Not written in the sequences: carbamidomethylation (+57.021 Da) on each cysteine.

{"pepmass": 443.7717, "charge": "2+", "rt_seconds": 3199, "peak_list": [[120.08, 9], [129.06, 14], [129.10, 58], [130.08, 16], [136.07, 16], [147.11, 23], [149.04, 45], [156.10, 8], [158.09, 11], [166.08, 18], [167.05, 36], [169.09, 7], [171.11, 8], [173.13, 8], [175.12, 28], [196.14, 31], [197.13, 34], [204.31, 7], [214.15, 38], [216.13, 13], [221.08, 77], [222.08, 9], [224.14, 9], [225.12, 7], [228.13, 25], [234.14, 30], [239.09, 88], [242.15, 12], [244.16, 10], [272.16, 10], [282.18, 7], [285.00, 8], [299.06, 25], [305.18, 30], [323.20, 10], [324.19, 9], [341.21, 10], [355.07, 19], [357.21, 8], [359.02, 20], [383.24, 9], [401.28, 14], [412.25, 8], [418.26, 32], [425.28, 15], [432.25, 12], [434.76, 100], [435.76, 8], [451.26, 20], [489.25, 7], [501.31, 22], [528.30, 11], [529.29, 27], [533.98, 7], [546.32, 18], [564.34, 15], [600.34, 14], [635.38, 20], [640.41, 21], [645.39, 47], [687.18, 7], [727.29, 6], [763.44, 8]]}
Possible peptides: {"QIVQLASK": "99%"}
Mods: none | Elemental formula: C39H71N11O12 | Precursor error: +0.5 ppm | Backbone bonds with an ion: 6 of 7 | Order taken from the database: Q1-I2
What each peak is:
434.76  parent-18^2
129.10  y1-18
645.39  y6
214.15  a2
418.26  y4
305.18  y3
234.14  y2
529.29  y5-17
147.11  y1
635.38  b6-18
451.26  b4-18
546.32  y5
130.08  y1-17
564.34  b5-18
216.13  y2-18
242.15  b2
528.30  y5-18
341.21  b3
323.20  b3-18
324.19  b3-17
224.14  b2-18
225.12  b2-17

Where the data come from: Conditions of this sample: organism: Nicotiana benthamiana. The proteins had been digested by trypsin. How were the spectra acquired? On Orbitrap Exploris 480, using HCD.